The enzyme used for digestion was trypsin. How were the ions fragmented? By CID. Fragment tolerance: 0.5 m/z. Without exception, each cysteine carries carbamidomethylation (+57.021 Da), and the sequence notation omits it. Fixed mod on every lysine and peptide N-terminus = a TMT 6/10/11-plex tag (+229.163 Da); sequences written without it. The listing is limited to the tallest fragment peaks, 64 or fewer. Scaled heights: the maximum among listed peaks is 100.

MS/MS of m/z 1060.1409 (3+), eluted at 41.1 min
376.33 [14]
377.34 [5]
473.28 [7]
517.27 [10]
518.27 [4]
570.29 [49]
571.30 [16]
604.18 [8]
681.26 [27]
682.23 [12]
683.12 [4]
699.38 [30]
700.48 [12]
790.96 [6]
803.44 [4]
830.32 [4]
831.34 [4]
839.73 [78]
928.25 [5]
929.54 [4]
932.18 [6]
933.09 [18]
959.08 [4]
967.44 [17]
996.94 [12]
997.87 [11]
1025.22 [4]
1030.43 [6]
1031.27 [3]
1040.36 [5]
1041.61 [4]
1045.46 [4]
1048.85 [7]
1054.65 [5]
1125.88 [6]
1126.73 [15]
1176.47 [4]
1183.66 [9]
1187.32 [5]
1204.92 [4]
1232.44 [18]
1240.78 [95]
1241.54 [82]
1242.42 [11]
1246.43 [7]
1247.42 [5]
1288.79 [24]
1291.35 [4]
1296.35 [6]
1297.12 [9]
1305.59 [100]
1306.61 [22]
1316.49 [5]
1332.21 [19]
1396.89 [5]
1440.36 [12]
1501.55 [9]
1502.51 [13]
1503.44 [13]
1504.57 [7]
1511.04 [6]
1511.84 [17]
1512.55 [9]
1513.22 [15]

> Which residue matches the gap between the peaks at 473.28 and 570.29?
Observed difference: 97.01. Matching residue: proline (P). Residue mass: 97.05.

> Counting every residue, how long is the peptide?
Number of residues: 26.

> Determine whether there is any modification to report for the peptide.
No.

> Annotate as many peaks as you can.
376.33 → y1
377.34 → y1 iso1
473.28 → y2
517.27 → b3
518.27 → b3 iso1
570.29 → y3
571.30 → y3 iso1
604.18 → b4
681.26 → y4-H2O
682.23 → y4-H2O iso1
699.38 → y4
700.48 → y4 iso1
830.32 → b15-H2O^2
839.73 → b15^2
996.94 → b18^2
1030.43 → b10
1031.27 → b10 iso1
1125.88 → b20^2
1240.78 → b22^2
1246.43 → b12
1247.42 → b12 iso1
1501.55 → y11

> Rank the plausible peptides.
ASESPAGGGSSECRDGEEEENDEPPK
Posterior probability: 0.99
Competing matches: none

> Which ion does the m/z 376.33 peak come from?
m/z 376.33: y1, the last residue (K), charge 1+.

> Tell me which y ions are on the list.
y1, y2, y3, y4 and y11.